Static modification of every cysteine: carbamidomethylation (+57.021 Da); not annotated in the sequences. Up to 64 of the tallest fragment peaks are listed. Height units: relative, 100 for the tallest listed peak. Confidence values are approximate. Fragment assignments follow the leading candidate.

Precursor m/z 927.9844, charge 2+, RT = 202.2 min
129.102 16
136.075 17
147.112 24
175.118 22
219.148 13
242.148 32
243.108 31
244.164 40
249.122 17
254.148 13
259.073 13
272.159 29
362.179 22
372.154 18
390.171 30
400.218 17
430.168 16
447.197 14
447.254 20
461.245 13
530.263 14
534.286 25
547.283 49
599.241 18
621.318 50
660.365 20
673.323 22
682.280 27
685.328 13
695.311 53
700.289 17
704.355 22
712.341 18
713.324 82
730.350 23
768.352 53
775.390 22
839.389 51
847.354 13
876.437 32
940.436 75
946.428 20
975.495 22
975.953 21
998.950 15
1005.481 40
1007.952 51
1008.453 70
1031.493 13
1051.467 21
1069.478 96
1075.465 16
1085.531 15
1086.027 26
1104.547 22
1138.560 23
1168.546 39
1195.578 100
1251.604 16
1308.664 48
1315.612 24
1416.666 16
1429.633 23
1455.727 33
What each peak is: 147.112 y1 +K; 244.164 y2 +P; 975.495 y9; 1138.560 y10 +Y; 1455.727 y13 +FIG; 272.159 b3 +SAI; 400.218 b4 +Q; 547.283 b5 +F; 660.365 b6 +I; 1195.578 b11; 1308.664 b12 +L; 129.102 y1-H2O; 254.148 b3-H2O; 530.263 b5-NH3; 136.075 imm(Y)
Rank 1: SAIQFIGYDSILTSDPK
Estimated confidence: fairly confident, 90%
Modifications: none
Error: +7.1 ppm
Share of listed intensity explained: 25%
Bond coverage: 10 of 16
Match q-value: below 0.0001
Measured neutral mass: 1853.954 Da
Order not fixed by the main ion series: S1-I3, D9-I11, T13-D15

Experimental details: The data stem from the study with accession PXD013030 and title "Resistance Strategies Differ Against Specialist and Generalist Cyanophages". Sample details: organism: Synechococcus; treatment: cyanophage infection. Enzyme: trypsin. Spectra were recorded on Q Exactive using HCD fragmentation.